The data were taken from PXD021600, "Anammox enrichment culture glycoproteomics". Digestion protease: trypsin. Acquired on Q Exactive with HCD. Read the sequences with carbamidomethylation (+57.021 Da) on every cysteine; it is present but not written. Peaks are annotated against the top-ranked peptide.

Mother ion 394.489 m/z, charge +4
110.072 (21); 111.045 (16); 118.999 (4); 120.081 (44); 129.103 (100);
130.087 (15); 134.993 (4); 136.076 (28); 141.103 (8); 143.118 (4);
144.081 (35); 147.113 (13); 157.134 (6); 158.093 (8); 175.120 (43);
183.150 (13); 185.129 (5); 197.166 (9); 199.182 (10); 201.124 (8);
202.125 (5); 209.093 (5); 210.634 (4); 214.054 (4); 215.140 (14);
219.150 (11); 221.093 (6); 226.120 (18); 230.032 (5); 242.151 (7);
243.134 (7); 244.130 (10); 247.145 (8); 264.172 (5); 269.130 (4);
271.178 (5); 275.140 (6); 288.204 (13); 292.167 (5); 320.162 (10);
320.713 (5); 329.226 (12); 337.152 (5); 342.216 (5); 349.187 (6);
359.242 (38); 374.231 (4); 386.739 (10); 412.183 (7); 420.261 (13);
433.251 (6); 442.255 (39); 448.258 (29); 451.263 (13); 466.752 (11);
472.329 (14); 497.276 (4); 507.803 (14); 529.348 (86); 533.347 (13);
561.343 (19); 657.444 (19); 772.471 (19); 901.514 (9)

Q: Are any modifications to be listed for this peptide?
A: No modification to report.

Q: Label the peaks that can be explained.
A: imm(Y) at 136.076 | internal IA-CO at 157.134 | y1-NH3 at 158.093 | y1 at 175.120 | internal IA at 185.129 | internal IE-CO at 215.140 | internal YG at 221.093 | internal GIA at 242.151 | internal IE at 243.134 | internal DK at 244.130 | a2 at 264.172 | y2-NH3 at 271.178 | b2-NH3 at 275.140 | y2 at 288.204 | b2 at 292.167 | internal YGV at 320.162 | y6-NH3^2+ at 320.713 | y6^2+ at 329.226 | y3-NH3 at 342.216 | b3 at 349.187 | y3 at 359.242 | y7^2+ at 386.739 | a4 at 420.261 | y8-H2O^2+ at 442.255 | b4 at 448.258 | y8^2+ at 451.263 | y4 at 472.329 | y9^2+ at 507.803 | y5 at 529.348 | a5 at 533.347 | b5 at 561.343 | y6 at 657.444 | y7 at 772.471 | y8 at 901.514

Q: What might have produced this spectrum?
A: KYGVLIEDKGIALR
Estimated probability: 99%
Close rivals: none close

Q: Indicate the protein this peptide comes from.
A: Alkyl hydroperoxide reductase C (kustc0541, Q1PVM6, Kuenenia stuttgartiensis), residues 109 to 122 (not unique: other genes encoding it, 2).

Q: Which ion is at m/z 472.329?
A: mz=472.329; ion=y4; description=the last 4 residues (IALR), charge 1+

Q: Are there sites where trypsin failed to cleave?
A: 2: after K1 and K9.